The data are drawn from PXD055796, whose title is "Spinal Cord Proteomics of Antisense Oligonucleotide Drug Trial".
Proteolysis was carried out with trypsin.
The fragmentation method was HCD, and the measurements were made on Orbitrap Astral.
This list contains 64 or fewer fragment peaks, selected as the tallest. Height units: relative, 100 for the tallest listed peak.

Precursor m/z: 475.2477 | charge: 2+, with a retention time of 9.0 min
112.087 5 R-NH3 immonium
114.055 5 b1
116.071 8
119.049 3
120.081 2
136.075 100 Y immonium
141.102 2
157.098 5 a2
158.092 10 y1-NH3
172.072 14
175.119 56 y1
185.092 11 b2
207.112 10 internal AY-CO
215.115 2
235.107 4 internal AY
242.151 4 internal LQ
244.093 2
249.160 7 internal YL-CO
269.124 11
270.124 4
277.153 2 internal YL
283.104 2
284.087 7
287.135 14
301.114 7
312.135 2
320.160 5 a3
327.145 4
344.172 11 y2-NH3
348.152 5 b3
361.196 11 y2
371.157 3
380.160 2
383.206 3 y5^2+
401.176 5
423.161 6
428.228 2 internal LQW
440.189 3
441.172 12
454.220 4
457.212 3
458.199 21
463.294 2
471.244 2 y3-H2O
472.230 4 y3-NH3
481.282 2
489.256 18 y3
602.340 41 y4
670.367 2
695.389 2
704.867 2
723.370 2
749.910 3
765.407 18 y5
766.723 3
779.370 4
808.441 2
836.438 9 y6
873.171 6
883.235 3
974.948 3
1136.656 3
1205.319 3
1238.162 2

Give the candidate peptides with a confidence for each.
[+42.0106]-AAYLQWR (99%)